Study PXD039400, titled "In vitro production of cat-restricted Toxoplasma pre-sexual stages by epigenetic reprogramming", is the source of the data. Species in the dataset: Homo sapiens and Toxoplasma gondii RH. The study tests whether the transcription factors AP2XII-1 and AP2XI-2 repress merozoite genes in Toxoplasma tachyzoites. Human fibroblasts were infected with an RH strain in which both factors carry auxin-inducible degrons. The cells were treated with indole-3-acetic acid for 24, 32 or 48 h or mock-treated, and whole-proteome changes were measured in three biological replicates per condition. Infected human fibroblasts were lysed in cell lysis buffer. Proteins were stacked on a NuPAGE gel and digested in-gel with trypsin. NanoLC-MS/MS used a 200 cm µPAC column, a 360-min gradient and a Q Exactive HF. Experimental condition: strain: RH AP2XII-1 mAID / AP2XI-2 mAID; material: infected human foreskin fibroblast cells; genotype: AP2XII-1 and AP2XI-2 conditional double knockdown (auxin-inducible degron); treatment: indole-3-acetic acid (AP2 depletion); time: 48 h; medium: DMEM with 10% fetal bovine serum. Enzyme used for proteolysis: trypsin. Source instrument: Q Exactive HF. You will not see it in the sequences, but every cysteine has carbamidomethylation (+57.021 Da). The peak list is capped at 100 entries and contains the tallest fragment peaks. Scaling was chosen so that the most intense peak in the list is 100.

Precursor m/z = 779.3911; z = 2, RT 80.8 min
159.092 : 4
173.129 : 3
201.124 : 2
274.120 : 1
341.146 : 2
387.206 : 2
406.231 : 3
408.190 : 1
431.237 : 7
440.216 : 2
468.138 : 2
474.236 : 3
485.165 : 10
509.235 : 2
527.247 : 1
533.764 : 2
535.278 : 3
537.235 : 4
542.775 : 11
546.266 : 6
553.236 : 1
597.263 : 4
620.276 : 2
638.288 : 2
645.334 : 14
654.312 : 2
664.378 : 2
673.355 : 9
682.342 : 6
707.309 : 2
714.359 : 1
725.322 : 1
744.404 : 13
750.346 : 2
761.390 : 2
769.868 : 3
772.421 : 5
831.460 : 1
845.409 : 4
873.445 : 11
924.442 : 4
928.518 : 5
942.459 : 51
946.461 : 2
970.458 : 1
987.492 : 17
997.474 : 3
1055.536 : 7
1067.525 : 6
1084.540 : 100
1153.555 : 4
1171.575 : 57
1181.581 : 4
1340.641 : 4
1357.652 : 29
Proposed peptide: TVWSPNEVVDQQR
Posterior probability: 99%
PTMs: none
Formula: C67H104N20O23
Mass error: +6.0 ppm
Backbone bonds with an ion: 9 of 12
Source protein: Putative GCN1 (BN1205_024090, A0A0F7UX84)
Location: 1569-1581
Peak annotations: 431.237 y3; 546.266 y4; 645.334 y5; 744.404 y6; 873.445 y7; 987.492 y8; 1084.540 y9; 542.775 y9^2; 1171.575 y10; 1357.652 y11; 201.124 b2; 387.206 b3; 474.236 b4; 970.458 y8-NH3; 1067.525 y9-NH3; 533.764 y9-H2O^2; 1153.555 y10-H2O; 173.129 a2; 274.120 internal WS; 341.146 internal PNE; 440.216 internal PNEV; 654.312 internal PNEVVD; 159.092 immonium W
Another precursor seems to contribute: QSGNDIPYFETSAK, charge 2, m/z 778.87; its peaks: 406.231 y4; 535.278 y5; 682.342 y6; 845.409 y7; 942.459 y8